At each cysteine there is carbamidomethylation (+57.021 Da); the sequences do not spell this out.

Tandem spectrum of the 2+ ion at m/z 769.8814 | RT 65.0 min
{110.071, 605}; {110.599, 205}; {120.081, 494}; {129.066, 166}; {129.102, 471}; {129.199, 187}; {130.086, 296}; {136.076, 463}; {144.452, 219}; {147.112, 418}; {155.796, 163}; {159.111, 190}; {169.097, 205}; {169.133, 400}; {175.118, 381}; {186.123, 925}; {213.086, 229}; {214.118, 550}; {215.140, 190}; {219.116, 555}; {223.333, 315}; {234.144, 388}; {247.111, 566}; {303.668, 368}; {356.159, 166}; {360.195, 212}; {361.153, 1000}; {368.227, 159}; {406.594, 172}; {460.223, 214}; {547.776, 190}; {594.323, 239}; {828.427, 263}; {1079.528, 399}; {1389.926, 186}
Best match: NVM[+15.9949]VLQDENFVSK (99%)
PTMs: oxidation on M3
Formula: C66H107N17O23S
Calculated mass: 1537.7446 Da
Mass error: +2.3 ppm
Explained intensity: 55%
Backbone bonds with an ion: 6 of 12
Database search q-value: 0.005
Protein match: Spermatogenesis-associated protein 24 (SPATA24, Q86W54)
Position in protein: 38-50
Measured neutral mass: 1537.748 Da
Stretches of unproven order: N1-V2, L5-E8, N9-V11
Ion assignments:
147.112,y1+ +K
234.144,y2+ +S
594.323,y5+ +NFV
1079.528,y9+
214.118,b2+ +NV
361.153,b3+ +M[+15.9949]
460.223,b4+ +V
129.102,y1-H2O+
130.086,y1-NH3+
186.123,a2+
219.116,int VM[+15.9949]-CO
247.111,int VM[+15.9949]
360.195,int M[+15.9949]VL
120.081,immonium F

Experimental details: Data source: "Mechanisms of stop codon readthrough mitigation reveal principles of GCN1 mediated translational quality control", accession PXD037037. Species in the dataset: Caenorhabditis elegans and Homo sapiens. Enzyme: trypsin. The instrument was Q Exactive HF, and the fragmentation method was HCD.